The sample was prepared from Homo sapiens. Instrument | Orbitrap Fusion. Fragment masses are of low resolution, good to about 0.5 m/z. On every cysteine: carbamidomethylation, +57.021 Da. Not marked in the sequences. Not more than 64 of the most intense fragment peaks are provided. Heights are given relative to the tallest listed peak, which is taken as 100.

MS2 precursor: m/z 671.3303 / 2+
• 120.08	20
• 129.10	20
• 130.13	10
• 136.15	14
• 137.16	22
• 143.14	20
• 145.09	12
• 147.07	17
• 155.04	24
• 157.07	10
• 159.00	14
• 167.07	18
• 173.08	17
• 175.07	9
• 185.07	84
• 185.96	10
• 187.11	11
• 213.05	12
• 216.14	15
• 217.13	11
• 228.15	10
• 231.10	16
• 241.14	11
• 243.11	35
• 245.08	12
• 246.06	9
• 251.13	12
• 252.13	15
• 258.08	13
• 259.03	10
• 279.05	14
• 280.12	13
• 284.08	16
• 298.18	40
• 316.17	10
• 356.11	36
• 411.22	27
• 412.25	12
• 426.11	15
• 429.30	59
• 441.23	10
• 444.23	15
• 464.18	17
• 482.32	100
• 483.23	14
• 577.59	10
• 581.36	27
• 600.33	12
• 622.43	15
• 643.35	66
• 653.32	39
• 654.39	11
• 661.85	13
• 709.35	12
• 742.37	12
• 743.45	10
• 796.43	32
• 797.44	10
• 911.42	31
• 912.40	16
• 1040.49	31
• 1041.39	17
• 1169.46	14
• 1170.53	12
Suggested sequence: ATEEDSQVPSIR[+10.0083]
Conf.: 99%
Alternative assignments: n/a
Chemical formula: C48[13C]6H90N12[15N]4O23
Mass error: +1.0 ppm
Share of listed intensity explained: 41%
Cleavages seen: 9 of 11
Stretches of unproven order: A1-T2, P9-S10
Interpreted peaks: 482.32 [y4], 185.07 [y1], 298.18 [y2], 796.43 [y7], 1040.49 [y9], 911.42 [y8], 581.36 [y5], 155.04 [b2-18], 167.07 [y1-18], 173.08 [b2], 1041.39 [y9 M+1], 284.08 [b3-18], 912.40 [y8 M+1], 1169.46 [y10], 483.23 [y4 M+1], 709.35 [y6], 145.09 [a2], 1170.53 [y10 M+1], 797.44 [y7 M+1]